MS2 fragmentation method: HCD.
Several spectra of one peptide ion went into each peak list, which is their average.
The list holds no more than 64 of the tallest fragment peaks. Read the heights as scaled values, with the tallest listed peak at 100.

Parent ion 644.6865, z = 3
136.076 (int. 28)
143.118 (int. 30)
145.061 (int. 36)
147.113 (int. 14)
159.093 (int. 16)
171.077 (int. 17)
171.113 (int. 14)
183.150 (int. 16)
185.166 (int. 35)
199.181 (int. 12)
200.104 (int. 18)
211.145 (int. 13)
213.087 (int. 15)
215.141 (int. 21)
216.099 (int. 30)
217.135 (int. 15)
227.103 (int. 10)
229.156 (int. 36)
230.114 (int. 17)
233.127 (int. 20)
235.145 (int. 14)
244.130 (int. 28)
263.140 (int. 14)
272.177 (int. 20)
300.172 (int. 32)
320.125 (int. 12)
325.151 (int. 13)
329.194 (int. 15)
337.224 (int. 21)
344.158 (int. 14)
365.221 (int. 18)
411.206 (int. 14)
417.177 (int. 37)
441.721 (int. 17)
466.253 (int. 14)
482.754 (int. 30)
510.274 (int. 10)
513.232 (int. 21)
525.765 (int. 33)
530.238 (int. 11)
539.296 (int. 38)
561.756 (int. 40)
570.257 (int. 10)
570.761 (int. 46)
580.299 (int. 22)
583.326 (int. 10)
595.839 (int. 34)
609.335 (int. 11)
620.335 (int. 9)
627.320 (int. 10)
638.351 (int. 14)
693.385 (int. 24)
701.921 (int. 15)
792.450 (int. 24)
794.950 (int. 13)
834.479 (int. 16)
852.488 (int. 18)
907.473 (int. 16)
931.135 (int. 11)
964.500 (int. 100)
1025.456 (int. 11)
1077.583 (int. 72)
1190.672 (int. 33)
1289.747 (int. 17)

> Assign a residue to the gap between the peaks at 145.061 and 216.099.
The gap equals 71.038 and corresponds to alanine (A), which has a residue mass of 71.037.

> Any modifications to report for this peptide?
No modifications to list.

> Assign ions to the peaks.
964.500,y9
1077.583,y10
539.296,y10 2+
145.061,b2
595.839,y11 2+
1190.672,y11
300.172,internal-WL
216.099,b3
143.118,internal-LG-CO
482.754,y9 2+
693.385,y6
792.450,y7
580.299,y5
272.177,y2
200.104,internal-AQ
1289.747,y12
159.093,immonium W
907.473,y8
701.921,y13 2+
329.194,y3
344.158,b4
466.253,y4
171.113,internal-LG
794.950,y14 2+
530.238,b5

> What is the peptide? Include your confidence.
SGAQWLVILGDVLNHGPR
Confidence in the match: 0.99